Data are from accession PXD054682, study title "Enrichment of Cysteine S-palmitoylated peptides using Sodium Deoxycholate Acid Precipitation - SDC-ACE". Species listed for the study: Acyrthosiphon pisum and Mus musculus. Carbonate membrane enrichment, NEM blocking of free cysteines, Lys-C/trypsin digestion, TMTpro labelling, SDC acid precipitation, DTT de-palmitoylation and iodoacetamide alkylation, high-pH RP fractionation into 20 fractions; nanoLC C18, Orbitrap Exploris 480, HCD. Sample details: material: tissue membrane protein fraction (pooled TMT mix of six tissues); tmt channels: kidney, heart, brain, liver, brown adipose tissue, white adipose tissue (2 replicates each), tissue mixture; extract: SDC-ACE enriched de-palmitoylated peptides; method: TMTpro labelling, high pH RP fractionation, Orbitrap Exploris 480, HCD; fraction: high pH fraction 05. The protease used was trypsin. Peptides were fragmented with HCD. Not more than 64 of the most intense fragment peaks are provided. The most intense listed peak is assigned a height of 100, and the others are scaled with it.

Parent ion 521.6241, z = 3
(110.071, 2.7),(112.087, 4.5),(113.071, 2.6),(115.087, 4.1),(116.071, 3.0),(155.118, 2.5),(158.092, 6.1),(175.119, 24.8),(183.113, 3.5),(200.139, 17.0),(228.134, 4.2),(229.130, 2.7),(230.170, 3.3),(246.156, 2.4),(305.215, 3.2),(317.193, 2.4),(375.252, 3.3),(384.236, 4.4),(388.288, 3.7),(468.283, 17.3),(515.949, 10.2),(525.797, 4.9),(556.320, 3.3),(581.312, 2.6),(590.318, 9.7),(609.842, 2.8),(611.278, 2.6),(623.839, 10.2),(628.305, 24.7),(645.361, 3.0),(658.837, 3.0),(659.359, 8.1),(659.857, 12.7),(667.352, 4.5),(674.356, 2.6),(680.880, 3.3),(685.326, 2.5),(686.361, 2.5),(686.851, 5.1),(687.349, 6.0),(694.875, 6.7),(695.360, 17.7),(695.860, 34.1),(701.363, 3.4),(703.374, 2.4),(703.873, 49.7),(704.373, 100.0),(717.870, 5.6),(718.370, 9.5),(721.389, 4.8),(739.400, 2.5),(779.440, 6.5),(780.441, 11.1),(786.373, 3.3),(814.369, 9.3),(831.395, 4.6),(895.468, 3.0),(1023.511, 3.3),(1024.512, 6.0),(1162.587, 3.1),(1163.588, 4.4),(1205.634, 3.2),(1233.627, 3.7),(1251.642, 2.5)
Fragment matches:
175.119: y1
246.156: y2
317.193: y3
375.252: y4²⁺
468.283: y6²⁺
525.797: y7²⁺
590.318: y8²⁺
228.134: b2
384.236: b3
628.305: b5
685.326: b6
814.369: b7
623.839: b8²⁺
659.359: b9²⁺
694.875: b10²⁺
158.092: y1-NH3
229.130: y2-NH3
581.312: y8-H2O²⁺
659.857: y9-NH3²⁺
611.278: b5-NH3
686.361: b10-NH3²⁺
200.139: a2
786.373: a7
515.949: precursor-NH3³⁺
112.087: immonium R-NH3
305.215: intact tag
Peptide: NLREDGEK[+304.2071]AAR
Posterior probability: 99%
Molecular formula: C58[13C]7H112N20[15N]2O22
Theoretical neutral mass: 1561.8497 Da
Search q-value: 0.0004
Measured neutral mass: 1561.850 Da
Residues whose order the peaks leave open: N1-L2